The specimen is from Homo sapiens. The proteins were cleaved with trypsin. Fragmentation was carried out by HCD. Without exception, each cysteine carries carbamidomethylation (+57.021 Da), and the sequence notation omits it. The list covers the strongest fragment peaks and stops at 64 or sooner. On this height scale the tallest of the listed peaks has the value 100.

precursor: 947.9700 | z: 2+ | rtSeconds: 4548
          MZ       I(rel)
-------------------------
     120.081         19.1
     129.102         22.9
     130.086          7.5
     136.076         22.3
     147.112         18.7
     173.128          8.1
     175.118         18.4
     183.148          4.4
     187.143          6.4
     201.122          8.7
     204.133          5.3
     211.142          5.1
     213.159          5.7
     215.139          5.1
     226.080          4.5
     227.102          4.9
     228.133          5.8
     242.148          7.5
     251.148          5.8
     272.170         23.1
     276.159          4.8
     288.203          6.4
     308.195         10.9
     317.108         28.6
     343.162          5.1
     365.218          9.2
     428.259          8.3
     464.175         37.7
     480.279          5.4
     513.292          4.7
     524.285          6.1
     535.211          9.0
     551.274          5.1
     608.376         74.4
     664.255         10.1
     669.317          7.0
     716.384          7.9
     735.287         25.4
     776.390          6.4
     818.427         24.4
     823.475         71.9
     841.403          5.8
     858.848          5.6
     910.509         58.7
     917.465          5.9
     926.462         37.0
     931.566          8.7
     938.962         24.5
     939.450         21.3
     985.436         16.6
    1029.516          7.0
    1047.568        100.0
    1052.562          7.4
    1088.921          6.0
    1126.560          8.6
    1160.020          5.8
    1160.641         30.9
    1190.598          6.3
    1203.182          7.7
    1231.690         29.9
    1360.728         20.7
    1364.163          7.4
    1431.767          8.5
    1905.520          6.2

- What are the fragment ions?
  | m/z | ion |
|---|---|
| 175.12 | y(1) |
| 272.17 | y(2) |
| 428.26 | y(4) |
| 823.48 | y(8) |
| 910.51 | y(9) |
| 1047.57 | y(10) |
| 524.29 | y(10)++ |
| 1160.64 | y(11) |
| 1231.69 | y(12) |
| 1360.73 | y(13) |
| 1431.77 | y(14) |
| 716.38 | y(14)++ |
| 818.43 | y(16)++ |
| 317.11 | b(3) |
| 464.18 | b(4) |
| 535.21 | b(5) |
| 664.26 | b(6) |
| 735.29 | b(7) |
| 985.44 | b(9) |
| 938.96 | precursor-H2O++ |
| 939.45 | precursor-NH3++ |
| 228.13 | QV internal |
| 251.15 | IH internal |
| 120.08 | imm. F |

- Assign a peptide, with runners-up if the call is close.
  (carb)-TDGFAEAIHSPQVAGVPR, probability 99%